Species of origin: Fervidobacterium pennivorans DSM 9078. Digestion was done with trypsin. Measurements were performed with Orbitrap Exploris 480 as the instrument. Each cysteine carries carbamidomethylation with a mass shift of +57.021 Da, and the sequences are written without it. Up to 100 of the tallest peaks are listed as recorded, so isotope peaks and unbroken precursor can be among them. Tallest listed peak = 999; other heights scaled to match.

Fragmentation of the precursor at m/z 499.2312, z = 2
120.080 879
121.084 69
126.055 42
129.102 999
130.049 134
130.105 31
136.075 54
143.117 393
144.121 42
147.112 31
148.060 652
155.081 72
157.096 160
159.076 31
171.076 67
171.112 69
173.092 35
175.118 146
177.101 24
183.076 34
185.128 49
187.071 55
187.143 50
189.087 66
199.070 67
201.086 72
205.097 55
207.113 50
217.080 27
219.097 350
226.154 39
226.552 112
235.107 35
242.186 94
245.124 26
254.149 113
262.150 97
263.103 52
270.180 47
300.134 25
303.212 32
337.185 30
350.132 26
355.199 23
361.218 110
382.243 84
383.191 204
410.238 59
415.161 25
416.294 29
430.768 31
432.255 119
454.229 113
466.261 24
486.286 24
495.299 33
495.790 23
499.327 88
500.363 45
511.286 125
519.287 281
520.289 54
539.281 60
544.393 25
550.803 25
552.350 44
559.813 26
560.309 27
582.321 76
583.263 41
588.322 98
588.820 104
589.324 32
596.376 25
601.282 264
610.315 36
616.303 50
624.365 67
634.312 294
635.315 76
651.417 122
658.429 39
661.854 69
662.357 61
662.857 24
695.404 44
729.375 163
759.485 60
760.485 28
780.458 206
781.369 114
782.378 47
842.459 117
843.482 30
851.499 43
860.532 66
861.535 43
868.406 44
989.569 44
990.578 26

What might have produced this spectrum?
ESFDSAVSR
P(correct): 99%
Close rivals: none found

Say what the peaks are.
ion	m/z
Imm-F	120.080
Imm-F isotope	121.084
y1	175.118
a2	189.087
b2-18	199.070
b2	217.080
y2-17	245.124
y2	262.150
internal-SFD	350.132
y3	361.218
y4	432.255
y5	519.287
y5 isotope	520.289
y6-18	616.303
y6	634.312
y6 isotope	635.315
y8	868.406
Probably mixed in: GIFGEETTNKIKR, charge 3, m/z 498.27; its peaks: b2 171.112, y2 303.212, y3 416.294, y4 544.393, y5 658.429, y6 759.485, y7 860.532, y8 989.569